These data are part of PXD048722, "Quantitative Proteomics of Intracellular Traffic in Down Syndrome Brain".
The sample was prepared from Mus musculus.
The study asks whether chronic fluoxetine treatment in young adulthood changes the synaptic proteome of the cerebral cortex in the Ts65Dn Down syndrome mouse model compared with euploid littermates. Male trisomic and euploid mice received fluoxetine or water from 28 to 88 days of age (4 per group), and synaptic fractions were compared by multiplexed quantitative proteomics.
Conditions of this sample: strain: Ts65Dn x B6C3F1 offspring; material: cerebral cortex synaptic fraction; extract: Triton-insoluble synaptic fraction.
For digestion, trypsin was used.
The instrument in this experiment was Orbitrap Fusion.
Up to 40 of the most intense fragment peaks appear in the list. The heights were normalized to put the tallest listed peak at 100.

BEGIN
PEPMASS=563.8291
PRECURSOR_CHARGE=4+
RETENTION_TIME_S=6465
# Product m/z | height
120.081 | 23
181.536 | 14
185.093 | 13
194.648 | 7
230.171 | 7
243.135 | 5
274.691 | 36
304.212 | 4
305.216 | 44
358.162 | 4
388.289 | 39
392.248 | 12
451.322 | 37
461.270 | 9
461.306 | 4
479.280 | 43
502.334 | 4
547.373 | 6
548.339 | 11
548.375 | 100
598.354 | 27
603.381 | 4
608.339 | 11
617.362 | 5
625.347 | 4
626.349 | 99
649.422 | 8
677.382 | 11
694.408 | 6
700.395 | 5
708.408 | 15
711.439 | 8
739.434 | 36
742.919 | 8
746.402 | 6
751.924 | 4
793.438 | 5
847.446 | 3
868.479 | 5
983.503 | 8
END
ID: (+304.21)-SSFLEDK(+304.21)STTPK(+304.21) (almost certain, 99%)
Modified residues: a TMTpro tag on the N-terminus, a TMTpro tag on K7 and a TMTpro tag on K12; Elemental formula: C82[13C]21H169N17[15N]6O31; Mass error: -0.4 ppm; Matched intensity: 81%; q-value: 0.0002; Neutral mass: 2251.287 Da; Order not fixed by the main ion series: none
Assigned peaks:
y2 548.375
b3 626.349
whole tag 305.216
b2 479.280
y1 451.322
y2^2 274.691
b4 739.434
a3 598.354
imm. F 120.081
b7^2 708.408
b1 392.248
internal-EDK(+304.21) 677.382
internal-DK(+304.21) 548.339
b3-H2O 608.339
b2-H2O 461.270
y3 649.422
b6 983.503
b8-H2O^2 742.919
a4 711.439
b5 868.479
internal-LE 243.135
b9-H2O^2 793.438
b8^2 751.924
internal-LED 358.162